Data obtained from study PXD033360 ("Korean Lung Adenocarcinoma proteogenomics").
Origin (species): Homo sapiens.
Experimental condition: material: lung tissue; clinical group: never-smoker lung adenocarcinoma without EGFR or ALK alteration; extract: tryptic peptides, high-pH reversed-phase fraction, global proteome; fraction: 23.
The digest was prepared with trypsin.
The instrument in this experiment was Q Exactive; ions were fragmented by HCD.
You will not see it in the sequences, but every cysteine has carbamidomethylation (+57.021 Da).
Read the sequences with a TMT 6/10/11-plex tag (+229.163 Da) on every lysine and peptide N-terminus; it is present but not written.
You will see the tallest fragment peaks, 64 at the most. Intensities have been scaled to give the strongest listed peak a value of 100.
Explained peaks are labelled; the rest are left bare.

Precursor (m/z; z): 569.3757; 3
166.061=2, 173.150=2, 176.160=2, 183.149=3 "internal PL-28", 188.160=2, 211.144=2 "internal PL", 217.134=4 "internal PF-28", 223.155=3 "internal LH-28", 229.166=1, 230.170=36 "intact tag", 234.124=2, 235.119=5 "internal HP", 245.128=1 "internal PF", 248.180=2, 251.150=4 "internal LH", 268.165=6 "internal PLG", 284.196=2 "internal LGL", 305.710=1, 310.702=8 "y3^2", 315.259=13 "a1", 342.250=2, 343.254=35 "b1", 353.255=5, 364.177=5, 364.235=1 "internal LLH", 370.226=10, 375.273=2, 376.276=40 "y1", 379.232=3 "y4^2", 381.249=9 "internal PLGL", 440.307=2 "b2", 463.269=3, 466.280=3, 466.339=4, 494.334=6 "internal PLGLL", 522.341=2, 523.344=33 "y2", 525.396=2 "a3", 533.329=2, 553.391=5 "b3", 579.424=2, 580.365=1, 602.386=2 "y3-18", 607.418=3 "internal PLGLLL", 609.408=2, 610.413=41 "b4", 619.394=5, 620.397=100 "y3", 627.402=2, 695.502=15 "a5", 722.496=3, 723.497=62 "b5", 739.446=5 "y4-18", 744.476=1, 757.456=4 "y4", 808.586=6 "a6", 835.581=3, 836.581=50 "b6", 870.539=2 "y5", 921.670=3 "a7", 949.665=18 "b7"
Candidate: LPLGLLLHPFK
Confidence: 99%
Modified residues: only the fixed ones
Error: -0.4 ppm
Explained intensity: 88%
Bond coverage: 10 of 10
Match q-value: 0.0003
Precursor neutral mass: 1705.105 Da
Order not fixed by the main ion series: none